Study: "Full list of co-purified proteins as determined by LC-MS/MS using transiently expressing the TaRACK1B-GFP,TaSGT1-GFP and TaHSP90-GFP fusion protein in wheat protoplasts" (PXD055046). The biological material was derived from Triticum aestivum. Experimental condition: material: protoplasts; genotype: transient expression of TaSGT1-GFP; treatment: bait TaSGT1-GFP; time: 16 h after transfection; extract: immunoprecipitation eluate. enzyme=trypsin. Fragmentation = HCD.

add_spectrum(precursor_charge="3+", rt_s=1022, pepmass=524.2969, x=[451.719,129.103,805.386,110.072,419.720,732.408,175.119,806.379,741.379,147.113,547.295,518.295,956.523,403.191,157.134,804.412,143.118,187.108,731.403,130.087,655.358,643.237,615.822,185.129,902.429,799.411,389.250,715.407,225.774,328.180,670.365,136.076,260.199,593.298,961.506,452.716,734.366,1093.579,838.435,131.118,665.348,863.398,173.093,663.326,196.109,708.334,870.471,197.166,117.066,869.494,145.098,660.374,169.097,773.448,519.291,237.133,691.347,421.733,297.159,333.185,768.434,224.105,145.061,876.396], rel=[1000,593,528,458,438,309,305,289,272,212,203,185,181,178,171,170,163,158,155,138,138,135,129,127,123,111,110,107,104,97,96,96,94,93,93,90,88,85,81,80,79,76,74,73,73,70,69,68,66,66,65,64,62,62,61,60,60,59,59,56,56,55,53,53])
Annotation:
175.119 → y1
389.250 → y3
518.295 → y4
655.358 → y5
328.180 → y5²⁺
768.434 → y6
869.494 → y7
956.523 → y8
1093.579 → y9
547.295 → y9²⁺
615.822 → y10²⁺
665.348 → y11²⁺
110.072 → Imm-H
Likeliest peptide: KLVHHSTLHETIR
Chance of being right: 99%
Modifications: none
Chemical formula: C69H115N23O19
Bond coverage: 10 of 12
Neutral mass: 1569.869 Da
Residues whose order the peaks leave open: K1-L2, T11-I12